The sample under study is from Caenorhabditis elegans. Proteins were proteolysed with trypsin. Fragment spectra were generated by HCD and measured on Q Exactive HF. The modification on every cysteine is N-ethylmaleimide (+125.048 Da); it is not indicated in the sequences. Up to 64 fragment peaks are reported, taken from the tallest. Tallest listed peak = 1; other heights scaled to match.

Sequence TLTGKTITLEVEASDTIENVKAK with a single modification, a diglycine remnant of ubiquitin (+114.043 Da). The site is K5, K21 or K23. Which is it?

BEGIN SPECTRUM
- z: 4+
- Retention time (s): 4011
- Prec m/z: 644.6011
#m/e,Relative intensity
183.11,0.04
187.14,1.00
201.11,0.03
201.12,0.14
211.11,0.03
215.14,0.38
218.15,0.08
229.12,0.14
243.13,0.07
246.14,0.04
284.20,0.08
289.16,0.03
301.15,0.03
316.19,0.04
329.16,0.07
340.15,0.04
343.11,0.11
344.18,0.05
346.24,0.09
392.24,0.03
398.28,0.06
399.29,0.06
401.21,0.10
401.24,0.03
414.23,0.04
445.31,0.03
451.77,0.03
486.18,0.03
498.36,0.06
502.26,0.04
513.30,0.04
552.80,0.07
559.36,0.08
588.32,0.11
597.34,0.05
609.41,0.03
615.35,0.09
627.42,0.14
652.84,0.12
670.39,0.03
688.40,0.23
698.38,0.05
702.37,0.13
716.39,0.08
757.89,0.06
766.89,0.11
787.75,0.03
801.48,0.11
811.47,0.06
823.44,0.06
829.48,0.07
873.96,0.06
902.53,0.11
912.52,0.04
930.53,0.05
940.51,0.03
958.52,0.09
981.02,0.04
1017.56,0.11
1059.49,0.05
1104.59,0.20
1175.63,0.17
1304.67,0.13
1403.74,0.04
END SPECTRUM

Putting the modification on K5 matches y6 at 688.40, y10 at 1104.59 and y11 at 1175.63; putting it on K21 does not. On the basis of y6 at 688.40, y10 at 1104.59 and y11 at 1175.63, the site that fits is K5, not K23. With the modification at K5, the peptide reads TLTGK[GG]TITLEVEASDTIENVKAK.

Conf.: 0.99
Peaks accounted for: y2 = 218.15, y3 = 346.24, y4 = 445.31, y5 = 559.36, y6 = 688.40, y7 = 801.48, y7(2+) = 401.24, y8 = 902.53, y8(2+) = 451.77, y9 = 1017.56, y10 = 1104.59, y10(2+) = 552.80, y11 = 1175.63, y11(2+) = 588.32, y12 = 1304.67, y12(2+) = 652.84, y13 = 1403.74, y13(2+) = 702.37, y14(2+) = 766.89, y15(2+) = 823.44, y16(2+) = 873.96, y18(2+) = 981.02, y21(3+) = 787.75, b2 = 215.14, b3 = 316.19, b5 = 615.35, b6 = 716.39, b7 = 829.48, b8 = 930.53, y2-NH3 = 201.12, y6-H2O = 670.39, y7-H2O(2+) = 392.24, y14-H2O(2+) = 757.89, b5-H2O = 597.34, b6-H2O = 698.38, b7-H2O = 811.47, b8-H2O = 912.52, b9-H2O(2+) = 513.30, a2 = 187.14, internal EV-H2O = 211.11, internal EV = 229.12, internal LE = 243.13, internal TLE = 344.18, internal TGK[GG] = 401.21, internal TGK[GG]T = 502.26